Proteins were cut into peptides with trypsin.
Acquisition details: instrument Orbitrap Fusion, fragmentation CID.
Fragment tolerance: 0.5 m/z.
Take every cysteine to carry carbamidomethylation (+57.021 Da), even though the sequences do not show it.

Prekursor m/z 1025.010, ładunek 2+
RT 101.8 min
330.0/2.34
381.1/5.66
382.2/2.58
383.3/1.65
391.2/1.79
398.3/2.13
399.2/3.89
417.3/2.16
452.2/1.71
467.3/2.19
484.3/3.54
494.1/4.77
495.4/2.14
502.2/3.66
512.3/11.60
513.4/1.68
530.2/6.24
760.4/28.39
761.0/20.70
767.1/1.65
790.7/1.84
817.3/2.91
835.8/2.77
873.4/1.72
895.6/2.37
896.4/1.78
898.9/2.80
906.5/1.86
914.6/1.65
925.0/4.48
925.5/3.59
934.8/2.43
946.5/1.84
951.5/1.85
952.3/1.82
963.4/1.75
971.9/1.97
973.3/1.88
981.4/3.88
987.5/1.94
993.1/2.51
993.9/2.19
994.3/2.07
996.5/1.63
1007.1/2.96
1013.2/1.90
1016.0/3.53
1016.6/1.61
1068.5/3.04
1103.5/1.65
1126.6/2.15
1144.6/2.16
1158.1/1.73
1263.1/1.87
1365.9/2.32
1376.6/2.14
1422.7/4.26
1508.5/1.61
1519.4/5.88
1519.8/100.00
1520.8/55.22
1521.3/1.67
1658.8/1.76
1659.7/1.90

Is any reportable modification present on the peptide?
None.

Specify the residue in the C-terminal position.
Lysine [K].

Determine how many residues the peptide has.
Number of residues: 19.

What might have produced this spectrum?
SIESLPGPEAYDTANIIMK (99%)

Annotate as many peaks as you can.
{"y3": 391.2, "y9": 1068.5, "y13": 1422.7, "y14": 1519.8, "y14(2+)": 760.4, "y17(2+)": 925.0, "b3": 330.0, "b4": 417.3, "b5": 530.2, "b10": 981.4, "b11": 1144.6, "b4-H2O": 399.2, "b5-H2O": 512.3, "b11-H2O": 1126.6, "a5": 502.2, "prec-H2O(2+)": 1016.0, "b5-H2O+i": 513.4, "y14+i": 1520.8}

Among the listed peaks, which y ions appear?
y3, y9, y13, y14 and y17.